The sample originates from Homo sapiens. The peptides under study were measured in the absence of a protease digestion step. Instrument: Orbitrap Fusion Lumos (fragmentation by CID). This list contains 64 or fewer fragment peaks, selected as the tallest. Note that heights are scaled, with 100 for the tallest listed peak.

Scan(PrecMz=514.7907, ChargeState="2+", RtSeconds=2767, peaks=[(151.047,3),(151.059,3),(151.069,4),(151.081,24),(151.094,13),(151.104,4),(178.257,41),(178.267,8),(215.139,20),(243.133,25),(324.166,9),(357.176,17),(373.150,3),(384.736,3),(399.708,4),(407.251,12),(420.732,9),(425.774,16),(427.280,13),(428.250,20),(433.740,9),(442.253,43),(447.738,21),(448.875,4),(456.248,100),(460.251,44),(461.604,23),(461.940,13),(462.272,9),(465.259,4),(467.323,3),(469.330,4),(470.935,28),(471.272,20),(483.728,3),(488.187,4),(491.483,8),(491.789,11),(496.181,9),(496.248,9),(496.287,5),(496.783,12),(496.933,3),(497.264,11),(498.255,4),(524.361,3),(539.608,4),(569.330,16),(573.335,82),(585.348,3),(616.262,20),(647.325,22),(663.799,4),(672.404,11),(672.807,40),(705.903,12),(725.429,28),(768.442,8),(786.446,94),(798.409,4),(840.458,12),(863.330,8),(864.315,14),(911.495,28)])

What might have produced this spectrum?
1. LENVIRDAV	99%

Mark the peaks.
| m/z | ion |
|---|---|
| 215.139 | a2 |
| 243.133 | b2 |
| 357.176 | b3 |
| 420.732 | b7++ |
| 428.250 | a4 |
| 447.738 | b8-NH3++ |
| 456.248 | b4 |
| 460.251 | y4 |
| 569.330 | b5 |
| 573.335 | y5 |
| 672.404 | y6 |
| 725.429 | b6 |
| 768.442 | y7-H2O |
| 786.446 | y7 |
| 840.458 | b7 |
| 911.495 | b8 |

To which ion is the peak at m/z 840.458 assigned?
m/z 840.458: b7, the first 7 residues (LENVIRD), charge 1+.

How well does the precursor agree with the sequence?
Calc. m/z 514.7904, error +0.6 ppm.

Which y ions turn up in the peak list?
y4, y5, y6 and y7.